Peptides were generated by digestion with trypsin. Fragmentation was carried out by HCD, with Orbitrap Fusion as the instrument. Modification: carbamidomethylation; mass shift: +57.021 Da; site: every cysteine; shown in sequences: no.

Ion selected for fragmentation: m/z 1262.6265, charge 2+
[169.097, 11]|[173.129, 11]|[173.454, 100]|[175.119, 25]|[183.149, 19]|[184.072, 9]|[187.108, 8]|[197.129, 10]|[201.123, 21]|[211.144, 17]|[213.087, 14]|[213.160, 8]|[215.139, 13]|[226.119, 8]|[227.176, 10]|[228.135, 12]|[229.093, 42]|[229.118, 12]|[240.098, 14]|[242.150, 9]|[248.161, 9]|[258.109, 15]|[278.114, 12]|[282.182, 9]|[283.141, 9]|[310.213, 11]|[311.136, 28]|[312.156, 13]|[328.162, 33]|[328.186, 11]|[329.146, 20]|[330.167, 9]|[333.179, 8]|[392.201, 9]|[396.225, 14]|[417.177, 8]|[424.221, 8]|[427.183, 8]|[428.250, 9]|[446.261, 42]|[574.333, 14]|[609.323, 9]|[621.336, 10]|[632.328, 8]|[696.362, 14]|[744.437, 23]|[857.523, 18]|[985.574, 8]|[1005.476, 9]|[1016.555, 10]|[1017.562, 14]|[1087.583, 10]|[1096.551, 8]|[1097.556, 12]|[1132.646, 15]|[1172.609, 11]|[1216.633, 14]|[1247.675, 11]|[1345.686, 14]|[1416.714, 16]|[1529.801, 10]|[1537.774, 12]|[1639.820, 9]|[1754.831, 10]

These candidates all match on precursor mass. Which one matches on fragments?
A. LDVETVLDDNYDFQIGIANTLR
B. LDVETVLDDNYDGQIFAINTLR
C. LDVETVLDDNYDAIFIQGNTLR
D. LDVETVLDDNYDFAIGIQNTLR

A - LDVETVLDDNYDFQIGIANTLR. How many b and y ions does each candidate match? 11 for A, 7 for B, 7 for C and 9 for D.

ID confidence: highly likely, 90%
Peak assignments:
y1: 175.119
a2: 201.123
b2: 229.118
b3: 328.186
y5: 574.333
y7: 744.437
y8: 857.523
y9: 985.574
y10: 1132.646
y11: 1247.675
y14: 1639.820
y15: 1754.831